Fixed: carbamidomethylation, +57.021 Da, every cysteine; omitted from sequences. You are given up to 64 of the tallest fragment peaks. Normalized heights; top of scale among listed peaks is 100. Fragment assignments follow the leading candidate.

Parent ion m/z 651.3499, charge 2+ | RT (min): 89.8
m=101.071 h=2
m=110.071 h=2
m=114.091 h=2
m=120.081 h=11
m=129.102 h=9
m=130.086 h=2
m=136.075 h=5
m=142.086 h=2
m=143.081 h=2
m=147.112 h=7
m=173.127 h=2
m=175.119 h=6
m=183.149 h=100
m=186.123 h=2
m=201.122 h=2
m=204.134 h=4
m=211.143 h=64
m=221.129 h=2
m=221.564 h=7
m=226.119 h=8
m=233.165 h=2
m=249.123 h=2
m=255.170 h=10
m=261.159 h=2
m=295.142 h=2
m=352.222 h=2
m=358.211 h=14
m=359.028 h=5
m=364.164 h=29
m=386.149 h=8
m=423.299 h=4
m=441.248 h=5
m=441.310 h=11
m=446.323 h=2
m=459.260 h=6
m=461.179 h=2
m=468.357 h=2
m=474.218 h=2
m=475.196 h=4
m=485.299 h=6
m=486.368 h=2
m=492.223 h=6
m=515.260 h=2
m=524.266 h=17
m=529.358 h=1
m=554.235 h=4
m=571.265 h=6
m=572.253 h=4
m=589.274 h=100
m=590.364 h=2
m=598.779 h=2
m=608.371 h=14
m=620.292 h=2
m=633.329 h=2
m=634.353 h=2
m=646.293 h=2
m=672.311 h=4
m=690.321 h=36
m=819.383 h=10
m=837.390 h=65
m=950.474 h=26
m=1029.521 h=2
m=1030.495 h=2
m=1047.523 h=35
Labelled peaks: 147.112 is y1 | 204.134 is y2 | 364.164 is y3 | 492.223 is y4 | 589.274 is y5 | 295.142 is y5²⁺ | 690.321 is y6 | 837.390 is y7 | 950.474 is y8 | 1047.523 is y9 | 524.266 is y9²⁺ | 142.086 is b1 | 255.170 is b2 | 352.222 is b3 | 129.102 is y1-H2O | 130.086 is y1-NH3 | 186.123 is y2-H2O | 475.196 is y4-NH3 | 572.253 is y5-NH3 | 672.311 is y6-H2O | 819.383 is y7-H2O | 1029.521 is y9-H2O | 1030.495 is y9-NH3 | 515.260 is y9-H2O²⁺ | 114.091 is a1 | 183.149 is int(IP-CO) | 211.143 is int(IP) | 221.129 is int(FT-CO) | 226.119 is int(PQ) | 233.165 is int(LF-CO) | 249.123 is int(FT) | 261.159 is int(LF) | 358.211 is int(PLF) | 386.149 is int(PQC) | 459.260 is int(PLFT) | 101.071 is imm Q | 120.081 is imm F
Possible peptides: {"(ac)-VIPLFTPQCGK": 0.99}
Chemical formula: C60H96N14O16S; Precursor mass error: +0.2 ppm; Bond coverage: 10 of 10; Precursor neutral mass: 1300.685 Da; Order not fixed by the main ion series: none

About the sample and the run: organism=Homo sapiens. The sample: material: liver tissue; method: LC-MS/MS, Q Exactive HF. Digestion protease: trypsin. Fragment ions were generated by HCD.